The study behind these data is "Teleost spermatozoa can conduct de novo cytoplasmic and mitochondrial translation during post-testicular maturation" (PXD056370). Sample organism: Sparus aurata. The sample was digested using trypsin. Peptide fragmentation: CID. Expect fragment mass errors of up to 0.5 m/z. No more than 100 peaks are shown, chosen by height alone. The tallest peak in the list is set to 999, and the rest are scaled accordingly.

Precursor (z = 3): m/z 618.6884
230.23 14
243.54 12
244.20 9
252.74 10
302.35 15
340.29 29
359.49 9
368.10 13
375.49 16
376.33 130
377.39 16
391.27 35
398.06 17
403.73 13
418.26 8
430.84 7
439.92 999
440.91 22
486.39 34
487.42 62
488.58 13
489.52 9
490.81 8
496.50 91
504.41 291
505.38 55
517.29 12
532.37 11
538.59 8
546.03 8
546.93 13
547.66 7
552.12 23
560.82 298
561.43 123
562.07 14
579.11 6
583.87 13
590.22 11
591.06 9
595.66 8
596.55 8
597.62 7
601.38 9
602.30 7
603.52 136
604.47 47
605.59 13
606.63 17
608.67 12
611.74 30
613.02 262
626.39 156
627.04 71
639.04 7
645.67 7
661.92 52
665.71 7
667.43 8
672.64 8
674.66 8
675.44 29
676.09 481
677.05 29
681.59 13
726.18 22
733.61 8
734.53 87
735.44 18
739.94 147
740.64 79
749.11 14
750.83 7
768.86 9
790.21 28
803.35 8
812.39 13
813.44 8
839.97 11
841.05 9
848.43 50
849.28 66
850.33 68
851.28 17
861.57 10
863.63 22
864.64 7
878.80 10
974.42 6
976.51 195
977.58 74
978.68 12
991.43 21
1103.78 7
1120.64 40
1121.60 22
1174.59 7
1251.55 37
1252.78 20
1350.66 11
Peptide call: [TMT6plex]-RYITDLEMVQK[TMT6plex], probability 0.99
PTMs: a TMT 6/10/11-plex tag on the N-terminus and a TMT 6/10/11-plex tag on K11
Chemical formula: C77[13C]8H142N18[15N]2O23S
Calculated monoisotopic mass: 1853.0487 Da
Precursor mass error: -2.8 ppm
Explained intensity: 72%
Backbone bonds with an ion: 6 of 10
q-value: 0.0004
Source protein: Mitochondria-eating protein (SPATA18, A0A671YB77)
Location: 280-290
Taxon: Sparus aurata
Neutral mass: 1853.043 Da
Peaks accounted for: 376.33 (y1); 504.41 (y2); 603.52 (y3); 734.53 (y4); 863.63 (y5); 976.51 (y6); 439.92 (b5 2+); 991.43 (b6); 496.50 (b6 2+); 1120.64 (b7); 560.82 (b7 2+); 1251.55 (b8); 626.39 (b8 2+); 676.09 (b9 2+); 739.94 (b10 2+); 486.39 (y2-H2O); 613.02 (p-H2O 3+); 377.39 (y1 isotope); 505.38 (y2 isotope); 604.47 (y3 isotope); 735.44 (y4 isotope); 864.64 (y5 isotope); 977.58 (y6 isotope); 1121.60 (b7 isotope)